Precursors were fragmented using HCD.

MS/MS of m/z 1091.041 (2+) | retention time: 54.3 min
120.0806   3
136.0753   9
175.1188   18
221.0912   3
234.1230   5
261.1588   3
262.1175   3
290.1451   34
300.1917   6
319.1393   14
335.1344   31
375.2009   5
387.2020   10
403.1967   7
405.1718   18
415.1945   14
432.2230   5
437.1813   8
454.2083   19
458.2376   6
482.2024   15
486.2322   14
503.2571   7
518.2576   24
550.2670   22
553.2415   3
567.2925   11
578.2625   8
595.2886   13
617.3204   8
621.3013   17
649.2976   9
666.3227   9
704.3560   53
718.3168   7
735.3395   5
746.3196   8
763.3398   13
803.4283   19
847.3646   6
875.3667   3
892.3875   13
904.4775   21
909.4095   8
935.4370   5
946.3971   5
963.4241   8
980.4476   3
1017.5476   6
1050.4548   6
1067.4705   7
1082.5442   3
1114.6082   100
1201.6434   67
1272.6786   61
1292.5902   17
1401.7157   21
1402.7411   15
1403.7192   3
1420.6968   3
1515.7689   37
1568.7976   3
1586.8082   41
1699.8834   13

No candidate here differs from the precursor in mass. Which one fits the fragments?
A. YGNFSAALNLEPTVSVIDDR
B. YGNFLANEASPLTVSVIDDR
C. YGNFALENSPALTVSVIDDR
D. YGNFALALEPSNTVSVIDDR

B = YGNFLANEASPLTVSVIDDR. Tally of matched b and y ions: 12 for A, 24 for B, 18 for C and 15 for D.

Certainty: 99%
Peak labels: 1114.6082 is y10, 1201.6434 is y11, 1272.6786 is y12, 704.3560 is y6, 1586.8082 is y15, 1515.7689 is y14, 290.1451 is y2, 335.1344 is b3, 518.2576 is y4, 904.4775 is y8, 1401.7157 is y13, 454.2083 is a4, 803.4283 is y7, 175.1188 is y1, 405.1718 is y3, 482.2024 is b4, 319.1393 is GNF internal, 763.3398 is b7-NH3, 892.3875 is b8-NH3, 595.2886 is b5, 1699.8834 is y16, 567.2925 is a5, 649.2976 is b6-NH3, 666.3227 is b6, 136.0753 is immonium Y, 963.4241 is b9-NH3, 617.3204 is y5, 909.4095 is b8, 578.2625 is b5-NH3, 1067.4705 is b10, 1050.4548 is b10-NH3, 1017.5476 is y9, 300.1917 is SVI internal, 375.2009 is NFL internal, 234.1230 is NF-CO internal, 432.2230 is GNFL internal, 262.1175 is NF internal, 261.1588 is FL internal, 1568.7976 is y15-H2O, 221.0912 is b2, 980.4476 is b9, 1082.5442 is precursor-NH3^2+, 120.0806 is immonium F